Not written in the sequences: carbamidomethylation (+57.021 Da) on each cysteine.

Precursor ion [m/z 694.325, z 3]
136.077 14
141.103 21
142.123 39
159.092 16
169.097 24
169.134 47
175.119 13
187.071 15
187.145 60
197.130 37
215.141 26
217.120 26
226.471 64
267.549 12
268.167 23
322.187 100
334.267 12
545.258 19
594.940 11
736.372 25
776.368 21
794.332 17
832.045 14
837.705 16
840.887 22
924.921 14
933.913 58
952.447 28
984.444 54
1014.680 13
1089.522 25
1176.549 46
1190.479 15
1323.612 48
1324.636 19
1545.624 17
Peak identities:
- 175.12: y1 +R
- 322.19: y2 +F
- 736.37: y5 +LWD
- 952.45: y7 +TD
- 1089.52: y8 +H
- 545.26: y8++
- 1176.55: y9 +S
- 1323.61: y10 +F
- 776.37: y12++ +DI
- 840.89: y13++ +E
- 933.91: y15++ +GE
- 984.44: y16++ +T
- 215.14: b2 +IT
- 924.92: y15-H2O++
- 197.13: b2-H2O
- 187.15: a2
- 187.07: int. GE
- 159.09: immonium W
Peptide candidates:
1. ITGEEDIFSHTDLWDFR (99%)
Mods: none | Molecular formula: C94H133N23O31 | Calculated mass: 2079.9538 Da | Cleavages seen: 11 of 16 | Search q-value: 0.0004

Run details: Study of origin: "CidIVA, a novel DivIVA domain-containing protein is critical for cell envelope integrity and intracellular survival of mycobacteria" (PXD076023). Experimental condition: organism: Mycobacterium smegmatis; material: cell lysate immunoprecipitate; treatment: anti-FLAG pull-down; time: 12 h growth. The proteins had been digested by trypsin. Instrument and fragmentation method: orbitrap, HCD.